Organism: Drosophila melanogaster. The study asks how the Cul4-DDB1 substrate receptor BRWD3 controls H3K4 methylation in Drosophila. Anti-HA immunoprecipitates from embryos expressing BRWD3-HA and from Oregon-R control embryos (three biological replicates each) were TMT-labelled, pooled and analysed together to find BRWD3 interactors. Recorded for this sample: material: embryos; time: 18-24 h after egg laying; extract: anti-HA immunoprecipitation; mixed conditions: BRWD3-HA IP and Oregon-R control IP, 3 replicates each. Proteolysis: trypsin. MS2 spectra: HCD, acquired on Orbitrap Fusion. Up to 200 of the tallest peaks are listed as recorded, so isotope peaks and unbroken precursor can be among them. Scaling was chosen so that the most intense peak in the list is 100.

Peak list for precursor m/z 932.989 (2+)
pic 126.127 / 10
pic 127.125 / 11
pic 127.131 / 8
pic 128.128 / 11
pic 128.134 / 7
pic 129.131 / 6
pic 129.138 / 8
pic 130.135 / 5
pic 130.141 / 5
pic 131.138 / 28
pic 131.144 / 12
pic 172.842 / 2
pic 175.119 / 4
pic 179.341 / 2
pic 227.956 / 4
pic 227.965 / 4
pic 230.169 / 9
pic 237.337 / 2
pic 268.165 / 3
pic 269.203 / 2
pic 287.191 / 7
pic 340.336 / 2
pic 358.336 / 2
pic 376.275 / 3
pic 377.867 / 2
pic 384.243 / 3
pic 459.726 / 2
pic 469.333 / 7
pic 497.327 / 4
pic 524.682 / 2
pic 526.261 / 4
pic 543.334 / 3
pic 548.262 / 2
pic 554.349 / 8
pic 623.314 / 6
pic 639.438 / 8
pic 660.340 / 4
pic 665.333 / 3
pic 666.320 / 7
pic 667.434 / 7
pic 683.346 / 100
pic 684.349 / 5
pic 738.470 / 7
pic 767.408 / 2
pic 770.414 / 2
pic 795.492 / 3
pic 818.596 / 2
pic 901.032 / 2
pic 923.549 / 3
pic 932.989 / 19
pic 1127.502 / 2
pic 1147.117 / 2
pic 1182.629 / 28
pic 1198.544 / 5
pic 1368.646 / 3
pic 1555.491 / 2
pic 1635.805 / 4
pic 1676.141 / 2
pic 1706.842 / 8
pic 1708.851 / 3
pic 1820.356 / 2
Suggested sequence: [TMT6plex]-GPIGLAGQSGDPGLN[Ammonia-loss]GSR
P(correct): 60%
Marked peaks: 126.127 tag reporter | 127.125 tag reporter | 127.131 tag reporter | 128.128 tag reporter | 128.134 tag reporter | 129.131 tag reporter | 129.138 tag reporter | 130.135 tag reporter | 130.141 tag reporter | 131.138 tag reporter | 131.144 tag reporter | 175.119 y(1) | 230.169 cleaved tag | 268.165 internal PIG | 287.191 b(1) | 384.243 b(2) | 469.333 a(3) | 497.327 b(3) | 554.349 b(4) | 639.438 a(5) | 665.333 y(7)-H2O | 666.320 y(7)-NH3 | 667.434 b(5) | 683.346 y(7) | 684.349 y(7) iso1 | 738.470 b(6) | 795.492 b(7) | 923.549 b(8) | 932.989 precursor^2+ | 1127.502 y(12) | 1182.629 b(11) | 1198.544 y(13) | 1368.646 y(15)